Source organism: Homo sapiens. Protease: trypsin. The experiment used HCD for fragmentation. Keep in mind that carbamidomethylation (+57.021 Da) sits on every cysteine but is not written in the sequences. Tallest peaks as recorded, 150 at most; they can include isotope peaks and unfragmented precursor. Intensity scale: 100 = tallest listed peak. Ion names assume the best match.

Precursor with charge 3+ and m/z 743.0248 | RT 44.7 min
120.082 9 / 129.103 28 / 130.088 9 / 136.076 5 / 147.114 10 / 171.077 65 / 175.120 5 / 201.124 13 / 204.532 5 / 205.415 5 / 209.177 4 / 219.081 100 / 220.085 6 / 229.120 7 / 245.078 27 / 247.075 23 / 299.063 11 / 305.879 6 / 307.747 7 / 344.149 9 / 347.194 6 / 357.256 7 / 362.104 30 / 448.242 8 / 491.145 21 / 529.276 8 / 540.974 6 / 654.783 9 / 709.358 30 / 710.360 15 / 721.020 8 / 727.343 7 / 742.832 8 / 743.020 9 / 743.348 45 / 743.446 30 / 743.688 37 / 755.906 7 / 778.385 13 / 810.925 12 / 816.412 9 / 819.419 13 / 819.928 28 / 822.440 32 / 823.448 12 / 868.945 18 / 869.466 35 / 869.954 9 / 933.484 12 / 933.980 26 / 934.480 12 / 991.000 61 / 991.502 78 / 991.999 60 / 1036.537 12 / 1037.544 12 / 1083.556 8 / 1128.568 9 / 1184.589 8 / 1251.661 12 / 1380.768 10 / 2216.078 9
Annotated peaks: 120.08: Imm-F, 129.10: y1-18, 130.09: y1-17, 147.11: y1, 201.12: int. EV-28, 219.08: a2, 220.09: a2 M+1, 229.12: int. EV, 245.08: int. DE, 247.08: b2, 344.15: int. DEV, 347.19: y3, 362.10: b3, 448.24: y4, 491.15: b4, 709.36: y6, 710.36: y6 M+1, 743.02: parent(3+), 810.93: y14-17(2+), 819.42: y14(2+), 822.44: y7, 823.45: y7 M+1, 933.48: y16(2+), 933.98: y16(2+) M+1, 934.48: y16(2+) M+2, 991.00: y17(2+), 991.50: y17(2+) M+1, 992.00: y17(2+) M+2, 1036.54: y9, 1037.54: y9 M+1, 1251.66: y11
Rank 1: DMDEVEEKSKDVINFTAEK - secure, 99%
Chemical formula: C94H151N23O37S
Theoretical neutral mass: 2226.0362 Da
Matched intensity: 62%
Bonds covered: 11 of 18
Species: Homo sapiens
Neutral mass: 2226.053 Da